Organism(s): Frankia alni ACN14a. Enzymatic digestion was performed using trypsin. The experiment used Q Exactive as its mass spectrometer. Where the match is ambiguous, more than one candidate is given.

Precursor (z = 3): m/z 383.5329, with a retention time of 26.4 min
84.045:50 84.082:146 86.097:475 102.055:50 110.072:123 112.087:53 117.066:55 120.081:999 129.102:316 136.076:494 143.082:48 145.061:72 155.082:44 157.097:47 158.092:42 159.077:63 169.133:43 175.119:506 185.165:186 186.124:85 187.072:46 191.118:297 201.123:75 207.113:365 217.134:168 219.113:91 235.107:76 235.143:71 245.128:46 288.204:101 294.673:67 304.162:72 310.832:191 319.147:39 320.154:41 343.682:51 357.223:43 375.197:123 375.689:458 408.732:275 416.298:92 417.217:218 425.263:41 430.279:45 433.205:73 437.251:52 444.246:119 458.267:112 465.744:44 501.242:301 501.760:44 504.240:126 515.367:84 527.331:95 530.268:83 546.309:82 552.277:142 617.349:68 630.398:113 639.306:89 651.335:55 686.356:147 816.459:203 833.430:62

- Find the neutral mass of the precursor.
  Take the m/z, subtract 1.00728, multiply what remains by 3, and you get 1147.577 Da.

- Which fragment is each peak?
  120.081 imm(F), 175.119 y1, 501.242 y4, 191.118 a2, 417.217 y7^2, 310.832 y8^3, 686.356 y6, 84.082 imm(K-17), 219.113 b2, 833.430 y7, 112.087 imm(R-17), 343.682 y6^2, 465.744 y8^2, 158.092 y1-17

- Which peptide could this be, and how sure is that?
  * FAPFGKPNDR | 99%
Likely also present: AYVGEDVKIR (3+), giving 235.107 b2, 288.204 y2, 416.298 y3, 515.367 y4, 630.398 y5, 816.459 y7